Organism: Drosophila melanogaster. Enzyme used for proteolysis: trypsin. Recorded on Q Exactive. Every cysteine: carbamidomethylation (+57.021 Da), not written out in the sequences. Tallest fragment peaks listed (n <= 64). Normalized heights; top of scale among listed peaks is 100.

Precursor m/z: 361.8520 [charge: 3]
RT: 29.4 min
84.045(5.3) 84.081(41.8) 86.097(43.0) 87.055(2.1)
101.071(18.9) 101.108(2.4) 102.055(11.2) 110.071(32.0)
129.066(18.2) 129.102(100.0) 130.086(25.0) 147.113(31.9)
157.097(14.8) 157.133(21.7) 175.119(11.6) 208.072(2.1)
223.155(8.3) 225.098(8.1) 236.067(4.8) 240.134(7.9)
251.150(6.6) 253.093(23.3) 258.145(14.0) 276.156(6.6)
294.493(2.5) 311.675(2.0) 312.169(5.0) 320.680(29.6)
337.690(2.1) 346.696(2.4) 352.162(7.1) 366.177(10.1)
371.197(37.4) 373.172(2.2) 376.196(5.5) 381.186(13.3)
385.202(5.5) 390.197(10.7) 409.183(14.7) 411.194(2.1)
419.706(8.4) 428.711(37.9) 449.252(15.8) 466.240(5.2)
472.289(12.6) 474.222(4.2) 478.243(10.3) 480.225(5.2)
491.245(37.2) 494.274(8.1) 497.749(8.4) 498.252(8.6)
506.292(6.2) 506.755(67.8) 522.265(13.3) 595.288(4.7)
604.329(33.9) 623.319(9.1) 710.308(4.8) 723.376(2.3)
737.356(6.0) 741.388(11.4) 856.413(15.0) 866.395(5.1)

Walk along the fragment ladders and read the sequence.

Given a precursor m/z of 361.8520 and a charge of 3+, the neutral mass equals 1082.534 Da.

y series, reading in from the C-terminus, initial value water plus a proton (19.018):
y1 147.113: +128.095 = K
y2 276.156: +129.043 = E
y3 390.197: +114.041 = N
y4 491.245: +101.048 = T
y5 604.329: +113.084 = L/I
y6 741.388: +137.059 = H
y7 856.413: +115.025 = D
Gap from the last y ion to MH+: 227.13 = tentatively A + R, or L/I + N, or Q + V, order unknown

These steps get as far as <227.13>DHLTNEK, leaving the gaps open. L stands for leucine or isoleucine, which have the same mass.

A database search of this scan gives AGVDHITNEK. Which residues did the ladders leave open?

227.13: AGV, 227.127 by calculation
The whole peptide comes to 1082.536 Da, against 1082.534 measured.

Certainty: confident, 99%
Interpreted peaks: 84.045 = Imm-E-H2O | 84.081 = Imm-K-NH3 | 86.097 = Imm-L/I | 87.055 = Imm-N | 101.071 = a2 | 101.108 = Imm-K | 102.055 = Imm-E | 110.071 = Imm-H | 129.066 = b2 | 129.102 = y1-H2O | 130.086 = y1-NH3 | 147.113 = y1 | 157.097 = internal GV | 223.155 = internal HI-CO | 225.098 = internal DH-CO | 251.150 = internal HI | 253.093 = internal DH | 258.145 = y2-H2O | 276.156 = y2 | 352.162 = internal VDH | 366.177 = internal DHI | 371.197 = y6++ | 373.172 = y3-NH3 | 390.197 = y3 | 409.183 = internal GVDH | 419.706 = y7-H2O++ | 428.711 = y7++ | 466.240 = internal HITN | 474.222 = y4-NH3 | 478.243 = y8++ | 491.245 = y4 | 497.749 = y9-H2O++ | 498.252 = y9-H2O++ M+1 | 506.755 = y9++ | 604.329 = y5 | 723.376 = y6-H2O | 741.388 = y6 | 856.413 = y7